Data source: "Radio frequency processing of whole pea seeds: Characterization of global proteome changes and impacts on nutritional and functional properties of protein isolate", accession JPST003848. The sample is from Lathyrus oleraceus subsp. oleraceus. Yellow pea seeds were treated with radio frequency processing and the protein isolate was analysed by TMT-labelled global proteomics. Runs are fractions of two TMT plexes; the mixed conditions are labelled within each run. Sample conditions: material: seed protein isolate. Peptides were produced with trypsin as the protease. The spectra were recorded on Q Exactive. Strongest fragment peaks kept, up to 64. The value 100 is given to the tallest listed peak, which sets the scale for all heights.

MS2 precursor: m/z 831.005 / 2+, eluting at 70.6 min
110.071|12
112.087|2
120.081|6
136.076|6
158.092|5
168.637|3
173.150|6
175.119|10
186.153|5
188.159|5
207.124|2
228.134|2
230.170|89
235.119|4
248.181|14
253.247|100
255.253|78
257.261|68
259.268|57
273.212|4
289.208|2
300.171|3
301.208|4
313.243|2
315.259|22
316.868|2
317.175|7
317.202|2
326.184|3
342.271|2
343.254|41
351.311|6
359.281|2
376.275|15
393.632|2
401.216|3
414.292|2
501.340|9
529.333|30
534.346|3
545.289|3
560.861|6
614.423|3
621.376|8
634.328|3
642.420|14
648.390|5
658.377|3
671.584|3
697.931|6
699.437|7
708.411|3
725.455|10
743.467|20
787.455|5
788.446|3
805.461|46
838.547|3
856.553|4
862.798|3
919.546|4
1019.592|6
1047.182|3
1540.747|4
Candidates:
- [+229.1629]-LWLTLPSSGTK[+229.1629]	tentative
- [+229.1629]-IWLTLPSSGTK[+229.1629]	tentative
Observed mass: 1659.995 Da
Interpreted peaks, taking the likeliest candidate: y1 at 376.275, y3 at 534.346, y4 at 621.376, y5 at 708.411, y6 at 805.461, y8 at 1019.592, b1 at 343.254, b2 at 529.333, b3 at 642.420, b4 at 743.467, b5 at 856.553, y6-H2O at 787.455, b4-H2O at 725.455, a1 at 315.259, a2 at 501.340, a3 at 614.423, WLT internal at 401.216, cleaved tag at 230.170